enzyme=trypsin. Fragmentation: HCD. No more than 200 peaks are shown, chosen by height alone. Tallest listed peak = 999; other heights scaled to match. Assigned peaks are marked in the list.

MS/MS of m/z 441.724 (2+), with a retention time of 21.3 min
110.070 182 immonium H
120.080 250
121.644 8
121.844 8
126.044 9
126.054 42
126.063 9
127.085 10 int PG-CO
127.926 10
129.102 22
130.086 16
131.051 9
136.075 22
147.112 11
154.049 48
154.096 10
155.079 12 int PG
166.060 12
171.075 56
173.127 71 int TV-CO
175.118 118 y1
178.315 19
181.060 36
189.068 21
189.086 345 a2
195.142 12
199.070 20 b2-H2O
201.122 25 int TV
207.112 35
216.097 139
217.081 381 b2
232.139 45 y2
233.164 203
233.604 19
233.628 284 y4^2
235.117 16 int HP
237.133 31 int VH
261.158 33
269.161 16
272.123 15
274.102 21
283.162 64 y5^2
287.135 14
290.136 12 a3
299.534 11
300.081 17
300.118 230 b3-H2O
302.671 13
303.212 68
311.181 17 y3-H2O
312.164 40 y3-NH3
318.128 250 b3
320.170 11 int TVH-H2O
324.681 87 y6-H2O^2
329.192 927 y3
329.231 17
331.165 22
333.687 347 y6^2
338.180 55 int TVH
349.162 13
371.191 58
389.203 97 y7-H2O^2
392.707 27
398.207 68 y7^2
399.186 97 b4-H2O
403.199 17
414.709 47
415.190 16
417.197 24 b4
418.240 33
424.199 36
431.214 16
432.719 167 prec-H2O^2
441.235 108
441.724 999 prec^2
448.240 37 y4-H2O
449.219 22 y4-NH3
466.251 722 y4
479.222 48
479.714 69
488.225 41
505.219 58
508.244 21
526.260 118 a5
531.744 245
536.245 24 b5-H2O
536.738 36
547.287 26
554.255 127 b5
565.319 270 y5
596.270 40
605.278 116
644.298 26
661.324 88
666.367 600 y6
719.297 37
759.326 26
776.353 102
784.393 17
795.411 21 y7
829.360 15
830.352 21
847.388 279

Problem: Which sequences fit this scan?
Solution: SETVHPGR
ID confidence: high, 99%

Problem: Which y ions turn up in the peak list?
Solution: y1, y2, y3, y4, y5, y6 and y7.